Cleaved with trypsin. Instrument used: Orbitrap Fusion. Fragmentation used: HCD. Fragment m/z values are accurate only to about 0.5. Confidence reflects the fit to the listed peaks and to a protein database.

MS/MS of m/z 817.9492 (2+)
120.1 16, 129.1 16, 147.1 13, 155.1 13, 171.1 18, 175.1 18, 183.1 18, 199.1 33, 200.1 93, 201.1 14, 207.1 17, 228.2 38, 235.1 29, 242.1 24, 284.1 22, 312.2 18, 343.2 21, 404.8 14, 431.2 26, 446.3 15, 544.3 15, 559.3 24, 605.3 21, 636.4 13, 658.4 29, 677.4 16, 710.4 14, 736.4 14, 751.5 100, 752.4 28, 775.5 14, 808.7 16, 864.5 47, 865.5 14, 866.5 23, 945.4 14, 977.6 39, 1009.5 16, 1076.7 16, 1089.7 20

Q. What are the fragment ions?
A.
y(6) 751.5
a(2) 200.1
y(7) 864.5
y(8) 977.6
b(2) 228.2
b(6) 658.4
y(6) iso1 752.4
y(2)-H2O 242.1
b(5) 559.3
b(8)-H2O 866.5
b(3) 343.2
y(9) 1076.7
y(1)-H2O 129.1
y(3) 446.3
y(7) iso1 865.5
y(1) 147.1
y(5)-H2O 636.4

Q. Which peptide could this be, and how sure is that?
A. {"NIDTDVIIPAHWLK": 0.99}

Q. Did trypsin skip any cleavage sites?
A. Zero.

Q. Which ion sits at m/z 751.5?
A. At m/z 751.5 the ion is y(6), which denotes the last 6 residues (PAHWLK), charge 1+.